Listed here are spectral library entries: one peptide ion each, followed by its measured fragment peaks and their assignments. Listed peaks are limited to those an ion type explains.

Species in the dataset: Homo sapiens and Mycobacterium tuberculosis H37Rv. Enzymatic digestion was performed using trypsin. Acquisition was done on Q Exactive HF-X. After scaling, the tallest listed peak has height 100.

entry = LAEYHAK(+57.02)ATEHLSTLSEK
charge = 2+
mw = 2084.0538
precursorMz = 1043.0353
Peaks
m/z: 110.072; Int: 39 imm(H)
m/z: 129.102; Int: 13 y1-H2O
m/z: 147.113; Int: 16 y1
m/z: 185.128; Int: 27 b2
m/z: 209.103; Int: 15 int HA
m/z: 258.145; Int: 10 y2-H2O
m/z: 276.156; Int: 13 y2
m/z: 301.129; Int: 12 int YH
m/z: 314.171; Int: 36 b3
m/z: 363.187; Int: 65 y3
m/z: 476.271; Int: 33 y4
m/z: 577.319; Int: 35 y5
m/z: 586.298; Int: 58 a5
m/z: 614.293; Int: 71 b5
m/z: 654.820; Int: 30 b11(2+)
m/z: 657.336; Int: 23 a6
m/z: 664.351; Int: 81 y6
m/z: 685.331; Int: 77 b6
m/z: 711.361; Int: 42 b12(2+)
m/z: 736.389; Int: 12 y13(2+)
m/z: 745.872; Int: 16 b13-H2O(2+)
m/z: 754.878; Int: 30 b13(2+)
m/z: 777.436; Int: 33 y7
m/z: 795.920; Int: 10 y14-H2O(2+)
m/z: 796.397; Int: 64 b14-H2O(2+)
m/z: 804.920; Int: 89 y14(2+)
m/z: 852.938; Int: 37 b15-H2O(2+)
m/z: 861.943; Int: 22 b15(2+)
m/z: 870.446; Int: 47 b7
m/z: 886.452; Int: 67 y15(2+)
m/z: 896.456; Int: 51 b16-H2O(2+)
m/z: 905.459; Int: 35 b16(2+)
m/z: 914.495; Int: 43 y8
m/z: 941.483; Int: 41 b8
m/z: 941.967; Int: 13 y16-H2O(2+)
m/z: 950.974; Int: 34 y16(2+)
m/z: 960.976; Int: 40 b17-H2O(2+)
m/z: 969.982; Int: 35 b17(2+)
m/z: 986.491; Int: 19 y17(2+)
m/z: 1024.525; Int: 10 b9-H2O
m/z: 1034.029; Int: 100 parent-H2O(2+)
m/z: 1144.584; Int: 46 y10
m/z: 1171.575; Int: 36 b10
m/z: 1197.615; Int: 11 y11-H2O
m/z: 1215.621; Int: 85 y11
m/z: 1280.637; Int: 11 a11
m/z: 1308.631; Int: 38 b11
m/z: 1393.718; Int: 11 a12
m/z: 1400.737; Int: 83 y12
m/z: 1421.715; Int: 36 b12
m/z: 1453.761; Int: 11 y13-H2O
m/z: 1471.775; Int: 91 y13
m/z: 1490.745; Int: 10 b13-H2O
m/z: 1508.748; Int: 17 b13
m/z: 1591.781; Int: 11 b14-H2O
m/z: 1608.835; Int: 29 y14
m/z: 1722.884; Int: 14 b15
//
Assignment confidence: 0.90